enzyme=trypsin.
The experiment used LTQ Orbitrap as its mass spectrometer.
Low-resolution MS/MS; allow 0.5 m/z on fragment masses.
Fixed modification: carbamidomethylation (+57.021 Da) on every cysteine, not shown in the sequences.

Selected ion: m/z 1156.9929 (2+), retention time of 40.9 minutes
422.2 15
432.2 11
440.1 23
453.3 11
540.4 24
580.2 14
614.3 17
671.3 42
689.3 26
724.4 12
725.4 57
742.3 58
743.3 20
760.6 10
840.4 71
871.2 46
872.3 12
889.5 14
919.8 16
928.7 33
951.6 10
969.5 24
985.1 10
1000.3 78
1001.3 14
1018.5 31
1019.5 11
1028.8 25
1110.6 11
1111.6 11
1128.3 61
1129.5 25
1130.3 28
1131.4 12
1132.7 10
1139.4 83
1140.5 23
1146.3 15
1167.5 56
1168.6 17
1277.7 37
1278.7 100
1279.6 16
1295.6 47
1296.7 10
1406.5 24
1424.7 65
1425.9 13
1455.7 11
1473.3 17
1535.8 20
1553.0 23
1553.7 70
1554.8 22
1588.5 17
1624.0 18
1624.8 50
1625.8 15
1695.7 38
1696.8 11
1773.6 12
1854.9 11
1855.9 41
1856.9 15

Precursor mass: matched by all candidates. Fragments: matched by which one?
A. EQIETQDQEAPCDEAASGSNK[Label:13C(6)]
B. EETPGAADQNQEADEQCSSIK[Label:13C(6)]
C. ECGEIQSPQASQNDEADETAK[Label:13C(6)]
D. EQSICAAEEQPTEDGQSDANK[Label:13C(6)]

Which one? D, EQSICAAEEQPTEDGQSDANK[Label:13C(6)].

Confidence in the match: 99%
Assignments: y(4) = 453.3; y(5) = 540.4; y(7) = 725.4; y(8) = 840.4; y(9) = 969.5; y(11) = 1167.5; y(12) = 1295.6; y(13) = 1424.7; y(14) = 1553.7; y(15) = 1624.8; y(16) = 1695.7; y(17) = 1855.9; y(17)++ = 928.7; y(18)++ = 985.1; y(19)++ = 1028.8; b(6) = 689.3; b(8) = 889.5; b(9) = 1018.5; y(14)-H2O = 1535.8; b(6)-H2O = 671.3; b(7)-H2O = 742.3; b(13)-H2O = 1455.7; b(9) M+1 = 1019.5; y(11) M+1 = 1168.6; y(12) M+1 = 1296.7; y(13) M+1 = 1425.9; y(14) M+1 = 1554.8; y(15) M+1 = 1625.8; y(16) M+1 = 1696.8; y(17) M+1 = 1856.9